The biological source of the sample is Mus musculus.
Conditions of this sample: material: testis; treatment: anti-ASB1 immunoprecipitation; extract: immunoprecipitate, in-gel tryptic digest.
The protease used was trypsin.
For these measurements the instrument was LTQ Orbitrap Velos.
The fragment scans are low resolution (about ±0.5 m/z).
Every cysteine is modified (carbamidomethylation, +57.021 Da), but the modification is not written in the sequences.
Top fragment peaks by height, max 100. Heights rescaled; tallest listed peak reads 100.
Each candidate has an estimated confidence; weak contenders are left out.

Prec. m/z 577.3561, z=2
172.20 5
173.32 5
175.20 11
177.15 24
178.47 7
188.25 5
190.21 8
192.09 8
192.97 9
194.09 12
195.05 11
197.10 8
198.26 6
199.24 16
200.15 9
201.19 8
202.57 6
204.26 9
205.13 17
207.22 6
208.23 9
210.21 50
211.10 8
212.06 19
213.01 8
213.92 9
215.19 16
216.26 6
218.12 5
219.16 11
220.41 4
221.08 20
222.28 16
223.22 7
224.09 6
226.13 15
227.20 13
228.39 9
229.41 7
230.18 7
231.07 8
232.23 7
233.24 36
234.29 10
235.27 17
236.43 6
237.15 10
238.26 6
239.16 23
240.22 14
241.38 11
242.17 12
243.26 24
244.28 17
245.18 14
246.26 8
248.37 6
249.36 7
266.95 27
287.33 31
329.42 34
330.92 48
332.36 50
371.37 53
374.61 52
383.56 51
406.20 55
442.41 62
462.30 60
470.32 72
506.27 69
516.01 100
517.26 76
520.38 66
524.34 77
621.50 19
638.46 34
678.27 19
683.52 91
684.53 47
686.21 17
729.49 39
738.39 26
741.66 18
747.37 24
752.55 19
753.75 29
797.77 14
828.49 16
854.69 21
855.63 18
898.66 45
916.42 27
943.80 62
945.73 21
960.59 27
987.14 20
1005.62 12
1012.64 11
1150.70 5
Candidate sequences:
  LIRSPADLIR	0.90
Mods: none | Monoisotopic mass: 1152.6979 Da | Precursor mass error: -0.2 ppm | Share of listed intensity explained: 11% | Protein: Protein OS-9 (Os9, Q8K2C7) | Taxon: Mus musculus | Observed mass: 1152.698 Da
Ions assigned: 175.20 is y1 | 199.24 is a2 | 442.41 is a4 | 470.32 is b4 | 621.50 is b6-NH3 | 638.46 is b6 | 684.53 is y6